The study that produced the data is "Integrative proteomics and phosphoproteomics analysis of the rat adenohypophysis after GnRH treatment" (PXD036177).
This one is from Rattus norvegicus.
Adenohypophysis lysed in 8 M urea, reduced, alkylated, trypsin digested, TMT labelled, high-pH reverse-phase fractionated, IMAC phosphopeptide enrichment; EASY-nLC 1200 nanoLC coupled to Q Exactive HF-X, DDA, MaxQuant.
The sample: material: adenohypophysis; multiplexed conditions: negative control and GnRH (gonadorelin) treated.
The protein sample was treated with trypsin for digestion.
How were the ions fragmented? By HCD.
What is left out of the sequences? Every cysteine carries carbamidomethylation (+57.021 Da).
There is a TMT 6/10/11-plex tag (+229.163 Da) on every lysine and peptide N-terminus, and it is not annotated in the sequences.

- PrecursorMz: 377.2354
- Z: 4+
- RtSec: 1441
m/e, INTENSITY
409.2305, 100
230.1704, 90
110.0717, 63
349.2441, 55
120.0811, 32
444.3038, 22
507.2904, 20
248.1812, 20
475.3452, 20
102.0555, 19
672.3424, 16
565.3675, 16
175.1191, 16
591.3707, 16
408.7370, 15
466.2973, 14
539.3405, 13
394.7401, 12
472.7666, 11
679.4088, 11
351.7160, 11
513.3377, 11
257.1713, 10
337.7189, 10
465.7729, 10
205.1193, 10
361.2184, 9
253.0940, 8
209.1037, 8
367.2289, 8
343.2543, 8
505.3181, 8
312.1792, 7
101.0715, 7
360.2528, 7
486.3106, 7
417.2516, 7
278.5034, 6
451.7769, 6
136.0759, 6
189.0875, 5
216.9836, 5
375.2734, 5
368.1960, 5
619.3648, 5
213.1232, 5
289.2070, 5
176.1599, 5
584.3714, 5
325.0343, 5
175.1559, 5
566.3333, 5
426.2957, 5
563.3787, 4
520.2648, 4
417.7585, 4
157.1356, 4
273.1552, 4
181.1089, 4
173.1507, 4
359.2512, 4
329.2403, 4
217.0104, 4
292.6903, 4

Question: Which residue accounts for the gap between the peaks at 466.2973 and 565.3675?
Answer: The gap comes to 99.0702. The residue that fits is valine (V), residue mass 99.0684.

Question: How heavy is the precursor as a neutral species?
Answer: Multiplying (m/z − 1.00728) by 4 gives a neutral mass of 1504.912 Da.

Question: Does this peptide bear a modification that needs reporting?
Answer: Negative.

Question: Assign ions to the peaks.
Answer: 475.3452 y2 +VK | 329.2403 b1 +V | 466.2973 b2 +H | 565.3675 b3 +V | 351.7160 b4++ +H | 409.2305 b5++ +D | 273.1552 b5+++ | 465.7729 b6++ +L | 359.2512 y1-NH3 | 507.2904 b7-H2O++ | 110.0717 imm(H) | 230.1704 intact tag

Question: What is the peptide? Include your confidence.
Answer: VHVHDLTVK
ID confidence: firm
Other possibilities: none